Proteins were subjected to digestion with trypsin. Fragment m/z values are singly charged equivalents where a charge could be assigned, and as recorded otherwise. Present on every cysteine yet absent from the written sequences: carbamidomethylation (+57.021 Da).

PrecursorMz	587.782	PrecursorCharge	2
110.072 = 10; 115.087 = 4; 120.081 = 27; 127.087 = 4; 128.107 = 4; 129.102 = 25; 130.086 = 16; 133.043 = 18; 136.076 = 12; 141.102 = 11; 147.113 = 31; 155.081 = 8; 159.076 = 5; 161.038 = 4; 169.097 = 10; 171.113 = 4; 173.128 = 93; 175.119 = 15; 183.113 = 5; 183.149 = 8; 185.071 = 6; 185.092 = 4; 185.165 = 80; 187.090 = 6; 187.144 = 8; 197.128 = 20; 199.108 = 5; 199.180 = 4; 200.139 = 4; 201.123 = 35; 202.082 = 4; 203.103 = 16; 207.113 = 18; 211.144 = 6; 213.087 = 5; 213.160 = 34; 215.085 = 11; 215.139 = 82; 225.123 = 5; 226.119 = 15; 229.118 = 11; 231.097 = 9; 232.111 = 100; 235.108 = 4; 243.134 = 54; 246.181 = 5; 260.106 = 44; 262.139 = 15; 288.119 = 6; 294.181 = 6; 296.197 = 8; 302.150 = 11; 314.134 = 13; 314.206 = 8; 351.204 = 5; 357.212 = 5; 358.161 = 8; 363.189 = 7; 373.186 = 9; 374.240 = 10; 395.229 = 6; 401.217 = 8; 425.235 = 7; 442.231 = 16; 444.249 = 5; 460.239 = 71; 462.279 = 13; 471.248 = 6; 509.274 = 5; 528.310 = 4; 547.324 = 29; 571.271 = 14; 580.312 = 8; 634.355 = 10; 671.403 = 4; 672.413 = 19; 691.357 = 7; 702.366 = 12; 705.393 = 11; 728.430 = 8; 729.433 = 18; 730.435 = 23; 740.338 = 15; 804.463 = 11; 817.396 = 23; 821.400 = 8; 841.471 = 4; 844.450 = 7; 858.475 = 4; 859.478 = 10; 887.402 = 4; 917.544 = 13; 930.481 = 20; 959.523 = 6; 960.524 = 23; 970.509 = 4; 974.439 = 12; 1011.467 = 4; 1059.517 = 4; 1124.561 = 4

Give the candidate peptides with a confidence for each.
SLSFCANTFK
How sure: near certain, 99%

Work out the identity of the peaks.
120.081	F immonium
129.102	y1-H2O
130.086	y1-NH3
133.043	C(cam) immonium
147.113	y1
173.128	a2
183.113	b2-H2O
201.123	b2
294.181	y2
395.229	y3
509.274	y4
580.312	y5
740.338	y6
887.402	y7
974.439	y8

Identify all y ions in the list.
y1, y2, y3, y4, y5, y6, y7 and y8.

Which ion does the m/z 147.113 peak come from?
m/z 147.113 is due to y1, that is, the last residue (K), charge 1+.

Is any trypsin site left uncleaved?
None present.

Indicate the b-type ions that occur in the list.
b2.